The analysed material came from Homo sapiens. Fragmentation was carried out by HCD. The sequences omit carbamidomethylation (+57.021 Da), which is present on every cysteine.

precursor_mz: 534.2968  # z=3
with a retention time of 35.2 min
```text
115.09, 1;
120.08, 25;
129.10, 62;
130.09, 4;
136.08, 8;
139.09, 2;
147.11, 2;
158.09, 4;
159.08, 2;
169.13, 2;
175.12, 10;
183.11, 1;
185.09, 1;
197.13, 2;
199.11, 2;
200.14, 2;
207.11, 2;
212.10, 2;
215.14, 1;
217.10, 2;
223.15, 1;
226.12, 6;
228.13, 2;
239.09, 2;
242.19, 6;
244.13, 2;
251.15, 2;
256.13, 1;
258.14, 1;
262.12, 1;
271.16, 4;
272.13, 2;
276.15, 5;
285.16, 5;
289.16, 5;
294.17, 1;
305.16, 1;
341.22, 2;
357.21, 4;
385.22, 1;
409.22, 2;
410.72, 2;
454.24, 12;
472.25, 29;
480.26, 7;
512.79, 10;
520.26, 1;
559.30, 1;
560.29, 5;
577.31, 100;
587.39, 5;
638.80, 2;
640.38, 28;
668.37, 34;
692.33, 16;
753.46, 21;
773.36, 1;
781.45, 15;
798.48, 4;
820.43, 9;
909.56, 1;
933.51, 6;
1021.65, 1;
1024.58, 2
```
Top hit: RDISPVLKDPASFR
Posterior probability: 0.99
PTMs: none
Molecular formula: C71H117N21O21
Theoretical neutral mass: 1599.8733 Da
Share of listed intensity explained: 75%
Taxon: Homo sapiens
Order taken from the database: R1-D2, S12-F13
Peak assignments:
```text
115.09, 1 ?;
120.08, 25 immonium F;
129.10, 62 ?;
130.09, 4 ?;
136.08, 8 ?;
139.09, 2 ?;
147.11, 2 ?;
158.09, 4 y1-NH3;
159.08, 2 AS internal;
169.13, 2 PV-CO internal;
175.12, 10 y1;
183.11, 1 ?;
185.09, 1 SP internal;
197.13, 2 PV internal;
199.11, 2 ?;
200.14, 2 ?;
207.11, 2 ?;
212.10, 2 ?;
215.14, 1 ?;
217.10, 2 ?;
223.15, 1 ?;
226.12, 6 ?;
228.13, 2 ?;
239.09, 2 ?;
242.19, 6 LK internal;
244.13, 2 KD internal;
251.15, 2 ?;
256.13, 1 PAS internal;
258.14, 1 ?;
262.12, 1 ?;
271.16, 4 ?;
272.13, 2 b2;
276.15, 5 b5-H2O^2+;
285.16, 5 b5^2+;
289.16, 5 y5^2+;
294.17, 1 ?;
305.16, 1 y2-NH3;
341.22, 2 ?;
357.21, 4 LKD internal;
385.22, 1 b3;
409.22, 2 y3;
410.72, 2 y7^2+;
454.24, 12 b4-H2O;
472.25, 29 b4;
480.26, 7 y4;
512.79, 10 b9^2+;
520.26, 1 ?;
559.30, 1 y5-H2O;
560.29, 5 y5-NH3;
577.31, 100 y5;
587.39, 5 ?;
638.80, 2 ?;
640.38, 28 a6;
668.37, 34 b6;
692.33, 16 y6;
753.46, 21 a7;
773.36, 1 ?;
781.45, 15 b7;
798.48, 4 ?;
820.43, 9 y7;
909.56, 1 b8;
933.51, 6 y8;
1021.65, 1 ?;
1024.58, 2 b9
```